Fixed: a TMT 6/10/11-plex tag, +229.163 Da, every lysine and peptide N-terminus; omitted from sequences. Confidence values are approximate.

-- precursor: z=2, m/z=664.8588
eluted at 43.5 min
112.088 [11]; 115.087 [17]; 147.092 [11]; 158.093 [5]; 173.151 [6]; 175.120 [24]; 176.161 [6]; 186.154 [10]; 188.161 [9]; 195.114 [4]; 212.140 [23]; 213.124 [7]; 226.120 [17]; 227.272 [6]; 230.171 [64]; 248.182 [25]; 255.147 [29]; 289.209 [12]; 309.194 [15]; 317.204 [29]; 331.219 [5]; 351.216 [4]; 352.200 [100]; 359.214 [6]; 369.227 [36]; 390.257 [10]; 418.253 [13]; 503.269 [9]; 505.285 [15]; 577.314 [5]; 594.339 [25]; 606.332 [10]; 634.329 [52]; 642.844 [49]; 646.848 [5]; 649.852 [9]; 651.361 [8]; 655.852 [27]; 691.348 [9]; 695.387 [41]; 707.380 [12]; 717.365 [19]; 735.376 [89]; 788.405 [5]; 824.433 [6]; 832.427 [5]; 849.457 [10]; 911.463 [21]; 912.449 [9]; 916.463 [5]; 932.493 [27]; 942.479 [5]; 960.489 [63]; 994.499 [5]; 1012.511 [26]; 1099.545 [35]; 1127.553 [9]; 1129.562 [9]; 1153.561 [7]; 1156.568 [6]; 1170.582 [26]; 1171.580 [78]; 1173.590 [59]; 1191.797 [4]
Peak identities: 112.09 R-NH3 immonium; 158.09 y1-NH3; 175.12 y1; 195.11 internal PP; 226.12 internal PQ; 230.17 cleaved tag; 255.15 y2-NH3; 289.21 a1; 317.20 b1; 351.22 y3-H2O; 352.20 y3-NH3; 369.23 y3; 390.26 a2; 418.25 b2; 505.29 b3; 577.31 y5-NH3; 594.34 y5; 606.33 a4; 634.33 b4; 655.85 p-H2O++; 695.39 y6; 707.38 a5; 717.37 b5-H2O; 735.38 b5; 824.43 y7; 832.43 b6; 911.46 y8; 932.49 a7; 942.48 b7-H2O; 960.49 b7; 994.50 y9-H2O; 1012.51 y9
ID: STSETPQPPR - 99%
Modifications: only the fixed ones
Molecular formula: C53[13C]4H94N15[15N]O20
Matched intensity: 62%
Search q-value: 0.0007
Source protein: Mortality factor 4-like protein 1 (MORF4L1, Q9UBU8)
Neutral mass: 1327.703 Da
Cleavage: one end was not made by the enzyme
Order not shown by the fragments: none

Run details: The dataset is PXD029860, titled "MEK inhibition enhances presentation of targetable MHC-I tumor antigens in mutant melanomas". The biological source of the sample is Homo sapiens. Proteins were proteolysed with trypsin. Data were collected with HCD fragmentation on Orbitrap Exploris 480.